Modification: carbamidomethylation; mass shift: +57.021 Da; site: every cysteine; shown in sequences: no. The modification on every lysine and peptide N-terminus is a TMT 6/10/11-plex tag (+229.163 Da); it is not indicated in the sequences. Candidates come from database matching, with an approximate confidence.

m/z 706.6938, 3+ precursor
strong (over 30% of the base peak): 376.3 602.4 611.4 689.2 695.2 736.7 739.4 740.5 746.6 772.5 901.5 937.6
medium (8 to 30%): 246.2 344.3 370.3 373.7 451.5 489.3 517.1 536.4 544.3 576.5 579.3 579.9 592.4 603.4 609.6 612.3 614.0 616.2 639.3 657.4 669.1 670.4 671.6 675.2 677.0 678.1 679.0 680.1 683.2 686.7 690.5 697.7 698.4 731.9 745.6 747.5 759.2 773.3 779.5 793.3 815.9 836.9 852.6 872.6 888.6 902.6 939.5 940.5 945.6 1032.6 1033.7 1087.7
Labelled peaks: 246.2: y2 | 489.3: y4 | 602.4: y5 | 739.4: y6 | 370.3: y6^2 | 852.6: y7 | 939.5: y8 | 609.6: y10^2 | 683.2: y11^2 | 344.3: b1 | 657.4: b4 | 901.5: b6 | 1032.6: b7 | 690.5: b10^2 | 759.2: b11^2 | 872.6: b13^2 | 603.4: y5 M+1 | 740.5: y6 M+1 | 902.6: b6 M+1 | 1033.7: b7 M+1
Matches:
- NPESPFMFSLHLNEAR (prob. 0.99)
Elemental formula: C92[13C]4H145N24[15N]O27S; Cleavages seen: 12 of 15; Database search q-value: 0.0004; From protein: Kinetochore protein Spc25 (SPC25, Q9HBM1); Location: 165-180; Neutral mass: 2117.060 Da

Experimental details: The sample was obtained from Homo sapiens. Sample details: run type: fraction series; strain: Jurkat; material: cells; health: T-cell acute lymphoblastic leukemia cell line; time: 4 hours; tmt channels: vehicle (DMSO) x3, ALV1 1 µM, ALV2 1 µM; fraction: 11. For digestion, trypsin was used. Mass spectrometer Orbitrap Fusion Lumos, fragmentation CID. Fragment tolerance: 0.5 m/z.